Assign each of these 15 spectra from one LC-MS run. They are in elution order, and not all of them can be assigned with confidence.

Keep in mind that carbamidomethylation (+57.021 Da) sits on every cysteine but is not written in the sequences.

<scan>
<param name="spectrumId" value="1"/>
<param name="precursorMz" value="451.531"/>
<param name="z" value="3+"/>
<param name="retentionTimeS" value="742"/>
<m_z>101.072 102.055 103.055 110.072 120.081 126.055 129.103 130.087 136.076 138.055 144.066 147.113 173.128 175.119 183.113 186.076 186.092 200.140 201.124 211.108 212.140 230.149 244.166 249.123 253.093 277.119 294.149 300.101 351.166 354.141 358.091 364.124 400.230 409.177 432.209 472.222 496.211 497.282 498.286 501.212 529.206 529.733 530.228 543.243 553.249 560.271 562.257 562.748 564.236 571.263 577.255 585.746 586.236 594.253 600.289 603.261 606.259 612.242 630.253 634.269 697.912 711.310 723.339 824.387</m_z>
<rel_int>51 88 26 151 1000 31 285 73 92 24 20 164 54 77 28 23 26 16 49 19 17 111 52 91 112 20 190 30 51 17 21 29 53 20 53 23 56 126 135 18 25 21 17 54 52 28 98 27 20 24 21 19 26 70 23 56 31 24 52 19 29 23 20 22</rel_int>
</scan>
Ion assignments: no assignments
What it could be: unknown

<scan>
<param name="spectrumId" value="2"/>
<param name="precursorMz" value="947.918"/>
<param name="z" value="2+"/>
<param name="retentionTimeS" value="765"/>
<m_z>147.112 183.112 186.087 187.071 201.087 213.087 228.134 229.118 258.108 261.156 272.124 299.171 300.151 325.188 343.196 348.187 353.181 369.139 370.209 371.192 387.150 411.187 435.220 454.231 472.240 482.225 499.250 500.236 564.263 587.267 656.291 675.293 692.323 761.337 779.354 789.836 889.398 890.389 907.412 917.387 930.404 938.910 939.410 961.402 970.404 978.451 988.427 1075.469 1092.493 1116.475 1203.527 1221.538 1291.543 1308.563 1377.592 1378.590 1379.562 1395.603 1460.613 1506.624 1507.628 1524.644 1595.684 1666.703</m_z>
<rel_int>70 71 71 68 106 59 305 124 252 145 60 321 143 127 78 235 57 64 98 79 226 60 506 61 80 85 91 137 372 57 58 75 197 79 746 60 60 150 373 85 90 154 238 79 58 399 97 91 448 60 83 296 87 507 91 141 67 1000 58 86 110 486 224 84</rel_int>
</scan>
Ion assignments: {"y1": 147.112, "y2": 261.156, "y3": 348.187, "y4": 435.220, "y5": 564.263, "y6": 692.323, "y7": 779.354, "y8": 907.412, "y9": 978.451, "y10": 1092.493, "y11": 1221.538, "y12": 1308.563, "y13": 1395.603, "y14": 1524.644, "y15": 1595.684, "y16": 1666.703, "b2": 229.118, "b3": 300.151, "b4": 371.192, "b5": 500.236, "b6": 587.267, "b9": 917.387, "b10": 988.427, "b11": 1116.475, "b12": 1203.527, "b14": 1460.613, "y6-NH3": 675.293, "y7-H2O": 761.337, "y8-H2O": 889.398, "y8-NH3": 890.389, "y10-NH3": 1075.469, "y12-NH3": 1291.543, "y13-H2O": 1377.592, "y13-NH3": 1378.590, "y14-H2O": 1506.624, "y14-NH3": 1507.628, "y15-NH3^2+": 789.836, "b4-H2O": 353.181, "b5-H2O": 482.225, "b7-H2O": 656.291, "b10-H2O": 970.404, "a4": 343.196, "a5": 472.240, "prec-H2O^2+": 938.910, "prec-NH3^2+": 939.410, "internal NA": 186.087, "internal N(+0.98)A": 187.071, "internal AE": 201.087, "internal QE": 258.108, "internal AAE": 272.124, "internal N(+0.98)AAE": 387.150}
What it could be:
  LN(+0.98)AAESSENAQSQESSNK - 95%
Modified residues: deamidation on N2
Chemical formula: C73H119N23O36
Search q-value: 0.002

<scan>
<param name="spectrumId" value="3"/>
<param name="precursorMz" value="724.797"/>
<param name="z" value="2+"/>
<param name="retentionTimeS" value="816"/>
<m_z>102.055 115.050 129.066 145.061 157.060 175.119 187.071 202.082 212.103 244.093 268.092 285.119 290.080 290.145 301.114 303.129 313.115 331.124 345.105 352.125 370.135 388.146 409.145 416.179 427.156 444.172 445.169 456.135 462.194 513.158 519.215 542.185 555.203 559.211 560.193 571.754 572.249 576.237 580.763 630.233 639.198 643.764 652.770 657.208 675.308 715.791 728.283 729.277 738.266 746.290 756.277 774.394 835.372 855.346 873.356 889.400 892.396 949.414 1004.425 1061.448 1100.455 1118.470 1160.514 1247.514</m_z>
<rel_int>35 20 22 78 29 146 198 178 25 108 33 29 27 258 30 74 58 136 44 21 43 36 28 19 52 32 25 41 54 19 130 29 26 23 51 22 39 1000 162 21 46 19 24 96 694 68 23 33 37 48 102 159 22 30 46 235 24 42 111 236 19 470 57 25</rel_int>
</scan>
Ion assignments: no assignments
What it could be: unassigned

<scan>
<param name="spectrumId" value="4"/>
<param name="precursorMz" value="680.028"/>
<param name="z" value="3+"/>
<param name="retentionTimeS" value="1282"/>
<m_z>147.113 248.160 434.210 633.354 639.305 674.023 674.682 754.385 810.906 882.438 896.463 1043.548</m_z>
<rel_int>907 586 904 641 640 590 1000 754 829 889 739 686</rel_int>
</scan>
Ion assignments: {"y1": 147.113, "y2": 248.160, "y6": 633.354, "y10": 1043.548, "b8": 754.385, "b9": 882.438, "b16^2+": 810.906, "prec-H2O^3+": 674.023}
What it could be:
  RPGAVGSD(+14.02)QLSSHVSQVATK - 20%
  R(+14.02)PGAVGSDQLSSHVSQVATK - 15%

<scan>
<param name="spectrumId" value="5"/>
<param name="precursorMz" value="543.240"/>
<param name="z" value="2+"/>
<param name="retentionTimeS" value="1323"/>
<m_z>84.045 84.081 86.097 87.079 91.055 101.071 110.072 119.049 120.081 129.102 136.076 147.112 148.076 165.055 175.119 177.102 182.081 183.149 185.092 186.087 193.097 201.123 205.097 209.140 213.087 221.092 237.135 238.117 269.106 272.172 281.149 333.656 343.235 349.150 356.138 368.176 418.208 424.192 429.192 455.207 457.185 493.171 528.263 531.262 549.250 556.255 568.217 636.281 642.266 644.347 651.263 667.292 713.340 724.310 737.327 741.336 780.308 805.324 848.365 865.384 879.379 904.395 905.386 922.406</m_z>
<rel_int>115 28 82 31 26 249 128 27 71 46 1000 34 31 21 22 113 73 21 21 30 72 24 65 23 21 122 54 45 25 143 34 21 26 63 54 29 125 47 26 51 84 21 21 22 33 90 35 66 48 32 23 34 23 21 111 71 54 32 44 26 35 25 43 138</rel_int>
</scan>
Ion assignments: {"y1": 182.081, "y2": 281.149, "y3": 418.208, "y4": 549.250, "y5": 636.281, "y6": 737.327, "y7": 865.384, "y8": 922.406, "b2": 221.092, "b3": 349.150, "b7": 805.324, "b8": 904.395, "y7-NH3": 848.365, "y7-H2O^2+": 424.192, "y8-NH3": 905.386, "a2": 193.097, "internal GQ": 186.087, "internal HV-CO": 209.140, "internal HV": 237.135, "internal MH": 269.106, "internal SMH": 356.138, "internal MHV": 368.176, "internal SMHV": 455.207, "internal TSMH": 457.185, "immonium Q-NH3": 84.045, "immonium Q": 101.071, "immonium H": 110.072, "immonium Y": 136.076}
What it could be:
  YGQTSMHVY - 99%
Modified residues: none
Chemical formula: C48H68N12O15S
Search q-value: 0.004

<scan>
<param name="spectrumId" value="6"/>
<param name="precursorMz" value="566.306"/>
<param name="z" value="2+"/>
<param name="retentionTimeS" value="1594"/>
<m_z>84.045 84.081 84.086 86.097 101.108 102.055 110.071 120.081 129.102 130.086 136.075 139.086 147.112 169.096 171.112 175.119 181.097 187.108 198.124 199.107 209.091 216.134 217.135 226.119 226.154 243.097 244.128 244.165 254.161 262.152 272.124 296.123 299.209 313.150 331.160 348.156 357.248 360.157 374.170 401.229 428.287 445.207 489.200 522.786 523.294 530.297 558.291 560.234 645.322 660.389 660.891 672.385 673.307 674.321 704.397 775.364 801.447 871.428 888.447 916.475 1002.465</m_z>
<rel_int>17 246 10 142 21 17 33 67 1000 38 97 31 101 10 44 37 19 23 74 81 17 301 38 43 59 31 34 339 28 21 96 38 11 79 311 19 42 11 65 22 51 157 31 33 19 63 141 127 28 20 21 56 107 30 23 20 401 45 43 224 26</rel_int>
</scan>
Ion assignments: no assignments
What it could be: not identified

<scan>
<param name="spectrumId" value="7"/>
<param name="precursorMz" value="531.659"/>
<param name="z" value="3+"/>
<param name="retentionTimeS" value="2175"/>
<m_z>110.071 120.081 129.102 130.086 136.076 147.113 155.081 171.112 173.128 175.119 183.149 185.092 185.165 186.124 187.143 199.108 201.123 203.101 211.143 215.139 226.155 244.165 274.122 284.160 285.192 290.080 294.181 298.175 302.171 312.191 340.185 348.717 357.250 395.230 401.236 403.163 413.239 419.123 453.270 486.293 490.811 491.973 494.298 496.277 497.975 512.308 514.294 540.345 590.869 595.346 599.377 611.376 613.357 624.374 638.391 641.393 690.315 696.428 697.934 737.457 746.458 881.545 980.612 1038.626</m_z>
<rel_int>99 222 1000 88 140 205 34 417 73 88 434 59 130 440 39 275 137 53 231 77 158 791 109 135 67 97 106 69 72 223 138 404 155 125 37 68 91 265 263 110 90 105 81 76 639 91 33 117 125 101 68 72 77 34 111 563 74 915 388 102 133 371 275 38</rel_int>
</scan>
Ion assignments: no assignments
What it could be: none found

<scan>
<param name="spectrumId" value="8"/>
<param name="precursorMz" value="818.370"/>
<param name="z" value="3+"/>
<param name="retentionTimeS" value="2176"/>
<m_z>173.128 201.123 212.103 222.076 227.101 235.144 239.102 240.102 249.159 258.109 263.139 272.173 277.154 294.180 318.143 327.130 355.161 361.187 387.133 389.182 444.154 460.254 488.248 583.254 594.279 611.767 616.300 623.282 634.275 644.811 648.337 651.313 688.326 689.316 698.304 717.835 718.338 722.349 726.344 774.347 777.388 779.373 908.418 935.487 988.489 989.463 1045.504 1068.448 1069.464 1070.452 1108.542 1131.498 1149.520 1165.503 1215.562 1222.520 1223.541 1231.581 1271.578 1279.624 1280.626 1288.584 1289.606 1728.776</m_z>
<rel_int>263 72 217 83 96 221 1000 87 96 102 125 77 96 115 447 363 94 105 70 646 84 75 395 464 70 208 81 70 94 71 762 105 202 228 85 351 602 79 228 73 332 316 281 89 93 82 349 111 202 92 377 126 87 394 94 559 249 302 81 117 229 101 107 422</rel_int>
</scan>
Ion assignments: no assignments
What it could be: unknown

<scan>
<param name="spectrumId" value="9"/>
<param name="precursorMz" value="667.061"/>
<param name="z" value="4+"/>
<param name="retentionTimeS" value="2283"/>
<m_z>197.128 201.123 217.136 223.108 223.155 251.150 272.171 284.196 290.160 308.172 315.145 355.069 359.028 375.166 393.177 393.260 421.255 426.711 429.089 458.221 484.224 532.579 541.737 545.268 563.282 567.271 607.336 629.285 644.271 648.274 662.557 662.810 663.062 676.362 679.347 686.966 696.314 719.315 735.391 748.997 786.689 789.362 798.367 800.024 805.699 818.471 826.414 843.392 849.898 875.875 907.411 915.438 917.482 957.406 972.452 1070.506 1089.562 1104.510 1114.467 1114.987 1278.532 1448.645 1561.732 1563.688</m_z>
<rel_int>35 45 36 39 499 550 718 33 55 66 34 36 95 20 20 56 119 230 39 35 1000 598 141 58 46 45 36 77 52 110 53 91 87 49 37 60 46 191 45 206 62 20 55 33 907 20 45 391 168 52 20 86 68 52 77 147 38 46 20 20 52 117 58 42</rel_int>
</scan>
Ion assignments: {"y5": 567.271, "y6": 696.314, "y7^2+": 426.711, "y8^2+": 484.224, "y9^2+": 541.737, "y13^2+": 798.367, "y13^3+": 532.579, "y17^3+": 686.966, "y18^3+": 748.997, "y19^3+": 786.689, "y20^3+": 805.699, "y21^3+": 843.392, "b2": 251.150, "b3": 308.172, "b4": 421.255, "b5": 607.336, "b6": 735.391, "b9": 1070.506, "b14^2+": 849.898, "b15^2+": 907.411, "y13-H2O^2+": 789.362, "y15-NH3^2+": 875.875, "y16-NH3^2+": 957.406, "y18-NH3^2+": 1114.467, "b3-H2O": 290.160, "a2": 223.155, "a4": 393.260, "prec-H2O^4+": 662.557, "prec-NH3^4+": 662.810, "internal LGI": 284.196, "internal WQ": 315.145, "prec-NH3^4+ 13C": 663.062}
What it could be:
  HLGIWQYGDIRDD(+14.02)DDREFGMGR - 30%
  HLGIWQYGDIRD(+14.02)DDDREFGMGR - 30%
  HLGIWQYGDIR(+14.02)DDDDREFGMGR - 25%

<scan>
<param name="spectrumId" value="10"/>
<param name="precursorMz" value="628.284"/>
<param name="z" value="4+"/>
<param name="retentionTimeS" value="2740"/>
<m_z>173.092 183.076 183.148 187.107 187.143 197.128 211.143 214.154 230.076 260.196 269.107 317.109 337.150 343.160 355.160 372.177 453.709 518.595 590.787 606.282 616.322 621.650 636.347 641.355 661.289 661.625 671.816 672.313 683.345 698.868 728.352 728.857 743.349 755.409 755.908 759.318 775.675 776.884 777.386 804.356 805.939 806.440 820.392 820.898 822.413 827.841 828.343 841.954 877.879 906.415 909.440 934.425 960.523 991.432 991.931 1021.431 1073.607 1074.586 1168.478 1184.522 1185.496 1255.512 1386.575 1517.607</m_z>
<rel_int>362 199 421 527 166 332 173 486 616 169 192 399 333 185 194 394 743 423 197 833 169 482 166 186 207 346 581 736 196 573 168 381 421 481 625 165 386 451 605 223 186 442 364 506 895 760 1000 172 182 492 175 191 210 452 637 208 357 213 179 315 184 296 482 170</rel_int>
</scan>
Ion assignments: no assignments
What it could be: no peptide assigned

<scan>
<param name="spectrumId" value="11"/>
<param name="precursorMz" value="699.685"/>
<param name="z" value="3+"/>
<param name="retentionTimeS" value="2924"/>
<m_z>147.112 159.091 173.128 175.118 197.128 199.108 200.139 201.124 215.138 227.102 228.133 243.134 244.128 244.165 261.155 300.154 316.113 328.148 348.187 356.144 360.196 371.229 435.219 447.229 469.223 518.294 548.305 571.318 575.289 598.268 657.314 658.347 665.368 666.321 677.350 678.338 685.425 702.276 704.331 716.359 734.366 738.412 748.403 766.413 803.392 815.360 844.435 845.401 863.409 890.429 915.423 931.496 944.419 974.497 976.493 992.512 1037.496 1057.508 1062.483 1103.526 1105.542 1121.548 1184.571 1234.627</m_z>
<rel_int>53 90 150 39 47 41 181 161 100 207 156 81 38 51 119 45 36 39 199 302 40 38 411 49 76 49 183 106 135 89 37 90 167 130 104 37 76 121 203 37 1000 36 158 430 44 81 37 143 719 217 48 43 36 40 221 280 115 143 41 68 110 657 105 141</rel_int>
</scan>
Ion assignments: no assignments
What it could be: none found

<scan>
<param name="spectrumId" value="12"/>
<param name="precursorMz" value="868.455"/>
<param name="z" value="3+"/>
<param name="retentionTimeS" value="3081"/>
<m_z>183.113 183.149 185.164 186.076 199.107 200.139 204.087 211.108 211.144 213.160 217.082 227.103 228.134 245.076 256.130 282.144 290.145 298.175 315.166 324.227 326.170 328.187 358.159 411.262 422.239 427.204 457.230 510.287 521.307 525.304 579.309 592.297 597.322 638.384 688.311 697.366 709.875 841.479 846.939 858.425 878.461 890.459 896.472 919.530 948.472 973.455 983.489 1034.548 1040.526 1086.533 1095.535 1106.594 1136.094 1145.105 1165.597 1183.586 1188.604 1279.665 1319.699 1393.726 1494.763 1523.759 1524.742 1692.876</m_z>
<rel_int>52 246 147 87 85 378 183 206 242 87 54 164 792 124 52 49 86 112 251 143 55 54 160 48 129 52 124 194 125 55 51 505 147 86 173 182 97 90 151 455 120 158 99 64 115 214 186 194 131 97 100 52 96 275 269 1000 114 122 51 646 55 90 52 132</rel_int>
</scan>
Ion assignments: no assignments
What it could be: not identified

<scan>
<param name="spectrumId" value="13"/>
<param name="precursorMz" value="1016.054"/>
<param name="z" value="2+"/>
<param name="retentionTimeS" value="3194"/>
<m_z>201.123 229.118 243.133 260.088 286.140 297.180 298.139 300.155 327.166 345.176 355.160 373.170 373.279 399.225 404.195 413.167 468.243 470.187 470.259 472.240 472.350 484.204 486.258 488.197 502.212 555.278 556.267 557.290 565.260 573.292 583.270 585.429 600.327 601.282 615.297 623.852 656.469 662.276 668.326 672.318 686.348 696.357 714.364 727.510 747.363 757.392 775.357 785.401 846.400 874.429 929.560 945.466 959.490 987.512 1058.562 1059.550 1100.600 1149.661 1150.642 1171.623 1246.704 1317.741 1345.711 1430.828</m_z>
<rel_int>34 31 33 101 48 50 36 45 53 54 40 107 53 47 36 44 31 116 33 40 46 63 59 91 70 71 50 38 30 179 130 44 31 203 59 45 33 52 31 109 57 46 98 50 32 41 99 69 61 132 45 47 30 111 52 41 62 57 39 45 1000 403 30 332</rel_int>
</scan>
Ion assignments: {"y3": 373.279, "y9": 929.560, "y11": 1149.661, "y12": 1246.704, "y12^2+": 623.852, "y13": 1317.741, "y14": 1430.828, "b2": 229.118, "b5": 488.197, "b6": 601.282, "b7": 714.364, "b8": 785.401, "b3-H2O": 298.139, "b4-H2O": 413.167, "b5-H2O": 470.187, "b6-H2O": 583.270, "b7-H2O": 696.357, "a2": 201.123, "internal SDG": 260.088, "internal DGI": 286.140, "internal SDGI": 373.170, "internal DGII": 399.225}
What it could be:
  EVSDGIIAPGYSE(+14.02)AALALLK - 35%

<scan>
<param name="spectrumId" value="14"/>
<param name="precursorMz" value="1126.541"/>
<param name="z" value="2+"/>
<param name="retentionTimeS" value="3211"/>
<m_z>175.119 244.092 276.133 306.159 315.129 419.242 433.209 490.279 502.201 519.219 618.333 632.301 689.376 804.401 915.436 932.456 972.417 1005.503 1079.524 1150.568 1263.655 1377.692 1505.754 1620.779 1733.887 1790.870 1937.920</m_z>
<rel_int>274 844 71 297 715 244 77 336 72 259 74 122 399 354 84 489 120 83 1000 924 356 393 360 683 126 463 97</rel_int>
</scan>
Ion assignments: no assignments
What it could be: unidentified

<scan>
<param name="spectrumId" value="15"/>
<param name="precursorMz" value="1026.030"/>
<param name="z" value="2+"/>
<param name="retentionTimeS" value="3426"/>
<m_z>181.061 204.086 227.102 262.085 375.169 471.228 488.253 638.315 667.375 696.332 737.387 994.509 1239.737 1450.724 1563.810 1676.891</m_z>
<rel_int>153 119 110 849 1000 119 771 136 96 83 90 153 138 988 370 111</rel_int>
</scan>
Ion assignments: {"y6": 638.315, "y7": 737.387, "y14": 1450.724, "y15": 1563.810, "y16": 1676.891, "b2": 262.085, "b3": 375.169, "b4": 488.253, "b4-NH3": 471.228, "internal PE": 227.102}
What it could be:
  NM(+15.99)IILPEMVGSIVGVYN(+0.98)GK - 75%

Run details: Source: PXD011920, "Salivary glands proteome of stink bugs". Comparative proteomics of salivary glands from two phytophagous stink bugs, the invasive brown marmorated stink bug and the native southern green stink bug, to characterise salivary proteins potentially involved in plant-insect interactions. Salivary glands were dissected from mature females of each species and analysed by LC-MS/MS. Recorded for this sample: material: salivary glands (mature females); extract: soluble protein, trypsin digest. Digestion was done with trypsin. MS used: Q Exactive Plus.